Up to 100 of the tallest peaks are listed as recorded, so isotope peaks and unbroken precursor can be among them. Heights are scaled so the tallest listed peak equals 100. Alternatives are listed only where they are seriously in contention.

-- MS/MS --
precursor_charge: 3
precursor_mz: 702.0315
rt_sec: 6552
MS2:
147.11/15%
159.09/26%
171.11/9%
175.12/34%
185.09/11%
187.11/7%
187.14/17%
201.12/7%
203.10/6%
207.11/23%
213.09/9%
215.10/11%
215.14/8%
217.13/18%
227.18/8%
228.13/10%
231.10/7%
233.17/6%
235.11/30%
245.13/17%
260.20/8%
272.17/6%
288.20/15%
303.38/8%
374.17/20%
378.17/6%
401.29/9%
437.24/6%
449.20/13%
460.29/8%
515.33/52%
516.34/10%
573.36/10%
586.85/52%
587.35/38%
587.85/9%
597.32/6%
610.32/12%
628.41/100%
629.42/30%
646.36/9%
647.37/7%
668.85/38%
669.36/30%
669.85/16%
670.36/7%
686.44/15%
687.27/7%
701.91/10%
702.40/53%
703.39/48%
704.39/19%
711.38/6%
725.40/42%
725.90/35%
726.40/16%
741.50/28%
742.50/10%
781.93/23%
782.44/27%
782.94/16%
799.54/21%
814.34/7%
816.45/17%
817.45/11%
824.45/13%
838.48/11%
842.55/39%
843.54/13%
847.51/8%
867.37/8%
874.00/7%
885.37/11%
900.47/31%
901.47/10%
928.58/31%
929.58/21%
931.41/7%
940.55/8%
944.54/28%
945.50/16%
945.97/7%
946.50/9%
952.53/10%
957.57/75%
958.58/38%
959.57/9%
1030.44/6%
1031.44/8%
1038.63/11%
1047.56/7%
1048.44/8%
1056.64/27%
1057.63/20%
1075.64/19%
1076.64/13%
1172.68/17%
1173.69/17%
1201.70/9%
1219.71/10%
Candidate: YAVDYSWYVDTILNLIR
Posterior probability: 99%
Other contenders: -
Mods: none
Theoretical neutral mass: 2103.0677 Da
Intensity explained: 35%
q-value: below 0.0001
Neutral mass: 2103.073 Da
Stretches of unproven order: Y1-A2, V3-D4, Y5-W7
What each peak is: 175.12 [y1]; 288.20 [y2]; 401.29 [y3]; 515.33 [y4]; 628.41 [y5]; 741.50 [y6]; 842.55 [y7]; 957.57 [y8]; 1056.64 [y9]; 1219.71 [y10]; 235.11 [b2]; 449.20 [b4]; 885.37 [b7]; 1048.44 [b8]; 940.55 [y8-17]; 1038.63 [y9-18]; 1201.70 [y10-18]; 867.37 [b7-18]; 1030.44 [b8-18]; 207.11 [a2]; 378.17 [int(VDY)]; 159.09 [Imm-W]; 516.34 [y4 13C]; 629.42 [y5 13C]; 742.50 [y6 13C]; 958.58 [y8 13C]

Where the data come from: The sample derives from Homo sapiens. Whole cell lysates pulled down with anti-Flag affinity gel; eluates run on SDS-PAGE, Coomassie-stained, all bands excised and in-gel digested; LC-MS/MS on Q Exactive HF; proteins searched against human UniProt at 1% FDR. Proteolytic enzyme: trypsin. How were the spectra acquired? On Q Exactive HF, using HCD.